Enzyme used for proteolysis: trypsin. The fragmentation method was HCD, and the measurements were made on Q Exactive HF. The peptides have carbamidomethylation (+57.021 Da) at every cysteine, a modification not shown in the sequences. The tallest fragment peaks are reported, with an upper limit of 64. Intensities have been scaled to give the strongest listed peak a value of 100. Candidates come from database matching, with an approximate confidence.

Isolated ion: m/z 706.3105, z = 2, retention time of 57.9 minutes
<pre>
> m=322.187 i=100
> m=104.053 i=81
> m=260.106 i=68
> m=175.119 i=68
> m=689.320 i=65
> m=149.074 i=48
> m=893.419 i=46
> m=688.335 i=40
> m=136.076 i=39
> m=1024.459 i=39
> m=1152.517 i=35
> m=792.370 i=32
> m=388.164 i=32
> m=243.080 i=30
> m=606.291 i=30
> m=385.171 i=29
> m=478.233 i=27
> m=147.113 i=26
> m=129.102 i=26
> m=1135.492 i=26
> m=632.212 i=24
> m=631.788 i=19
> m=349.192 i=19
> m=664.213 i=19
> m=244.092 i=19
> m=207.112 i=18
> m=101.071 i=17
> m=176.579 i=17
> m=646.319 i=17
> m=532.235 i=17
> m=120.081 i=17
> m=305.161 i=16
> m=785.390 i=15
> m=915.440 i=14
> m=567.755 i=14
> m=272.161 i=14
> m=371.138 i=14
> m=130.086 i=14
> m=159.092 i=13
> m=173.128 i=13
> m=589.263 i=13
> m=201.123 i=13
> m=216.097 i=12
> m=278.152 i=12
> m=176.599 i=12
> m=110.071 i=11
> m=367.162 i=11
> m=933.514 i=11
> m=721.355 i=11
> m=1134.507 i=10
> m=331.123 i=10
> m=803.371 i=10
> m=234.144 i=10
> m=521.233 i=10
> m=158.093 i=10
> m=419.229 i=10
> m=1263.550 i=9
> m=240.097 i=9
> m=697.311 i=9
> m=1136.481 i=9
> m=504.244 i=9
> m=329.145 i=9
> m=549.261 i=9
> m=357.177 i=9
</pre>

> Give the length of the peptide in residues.
It contains 11 residues.

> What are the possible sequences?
{"MQQMTWQEAMK": 0.99}

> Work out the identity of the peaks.
y1+ = 147.113, y2+ = 278.152, y3+ = 349.192, y4+ = 478.233, y5+ = 606.291, y6+ = 792.370, y7+ = 893.419, y8+ = 1024.459, y9+ = 1152.517, b2+ = 260.106, b3+ = 388.164, y1-H2O+ = 129.102, y1-NH3+ = 130.086, y5-NH3+ = 589.263, y9-H2O+ = 1134.507, y9-NH3+ = 1135.492, y9-H2O++ = 567.755, y10-NH3+ = 1263.550, y10-H2O++ = 631.788, b2-NH3+ = 243.080, b3-NH3+ = 371.138, precursor-H2O++ = 697.311, internal QEA = 329.145, Q immonium = 101.071, M immonium = 104.053, W immonium = 159.092

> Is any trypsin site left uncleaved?
Zero missed sites.